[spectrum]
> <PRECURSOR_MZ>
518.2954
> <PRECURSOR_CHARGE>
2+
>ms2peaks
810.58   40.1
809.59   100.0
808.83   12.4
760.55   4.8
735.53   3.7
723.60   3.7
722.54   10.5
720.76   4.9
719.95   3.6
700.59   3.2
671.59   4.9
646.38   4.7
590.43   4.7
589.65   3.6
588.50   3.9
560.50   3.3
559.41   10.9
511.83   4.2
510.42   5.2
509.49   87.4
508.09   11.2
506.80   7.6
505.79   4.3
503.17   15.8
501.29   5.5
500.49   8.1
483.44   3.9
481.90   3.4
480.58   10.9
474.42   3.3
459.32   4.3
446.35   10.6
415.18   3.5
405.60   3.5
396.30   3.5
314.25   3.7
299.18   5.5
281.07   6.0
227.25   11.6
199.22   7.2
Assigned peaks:
m/z 199.22: a2
m/z 227.25: b2
m/z 446.35: y4
m/z 459.32: b4-H2O
m/z 509.49: p-H2O^2
m/z 559.41: y5
m/z 560.50: y5 isotope
m/z 590.43: b5
m/z 722.54: y6
m/z 723.60: y6 isotope
m/z 809.59: y7
m/z 810.58: y7 isotope
Sequences that fit:
1. ILSYIDVGR: fairly confident
Modified residues: none
Elemental formula: C47H78N12O14
Calculated monoisotopic mass: 1034.5760 Da
Intensity explained: 65%
Bond coverage: 4 of 8
Neutral mass: 1034.576 Da
Order not fixed by the main ion series: D6-R9

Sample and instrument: organism=Selaginella moellendorffii. Sample details: run type: fraction series; material: green tissue; extract: native protein extract, size exclusion chromatography; fraction: SEC fraction 04. enzyme=trypsin. MS/MS acquired on Orbitrap Fusion Lumos. Fragments were measured at unit resolution, so match them within 0.5 m/z.